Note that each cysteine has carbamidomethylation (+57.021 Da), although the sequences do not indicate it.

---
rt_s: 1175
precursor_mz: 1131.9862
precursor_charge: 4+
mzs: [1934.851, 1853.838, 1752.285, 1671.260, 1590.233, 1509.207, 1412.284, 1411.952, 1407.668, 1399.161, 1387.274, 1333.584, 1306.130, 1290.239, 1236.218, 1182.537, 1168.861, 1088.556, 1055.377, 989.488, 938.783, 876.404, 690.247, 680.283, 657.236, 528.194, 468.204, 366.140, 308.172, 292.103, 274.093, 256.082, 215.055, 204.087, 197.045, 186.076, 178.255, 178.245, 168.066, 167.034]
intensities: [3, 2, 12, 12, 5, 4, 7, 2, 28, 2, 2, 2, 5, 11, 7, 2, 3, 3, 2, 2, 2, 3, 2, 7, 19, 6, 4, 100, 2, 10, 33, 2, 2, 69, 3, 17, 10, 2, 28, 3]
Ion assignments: 168.066: HexNAc-2H2O, 186.076: HexNAc-H2O, 204.087: HexNAc, 274.093: NeuAc-H2O, 292.103: NeuAc, 308.172: b(3), 366.140: HexHexNAc, 468.204: b(4), 528.194: Hex2HexNAc, 657.236: HexHexNAcNeuAc, 680.283: b(6), 876.404: b(8), 938.783: Y1(3+), 989.488: b(9), 1088.556: b(10), 1306.130: Y0(2+), 1407.668: Y1(2+), 1509.207: Y2(2+), 1590.233: Y3(2+), 1671.260: Y4(2+), 1752.285: Y5(2+), 1853.838: b(18)
Candidate peptides:
#1 LGHCPDPVLVNGEFSSSGPVN[Glycan:HexNAc4Hex5NeuAc1]VSDK: very likely
Elemental formula: C185H294N36O92S; Explained intensity: 85%; Backbone bonds with an ion: 7 of 24; Order not fixed by the main ion series: L1-H3, P5-D6, P7-V8, N11-G18, P19-K25

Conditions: Biological source: Homo sapiens. The protease here was trypsin. Instrument and fragmentation method: Orbitrap Fusion Lumos, HCD.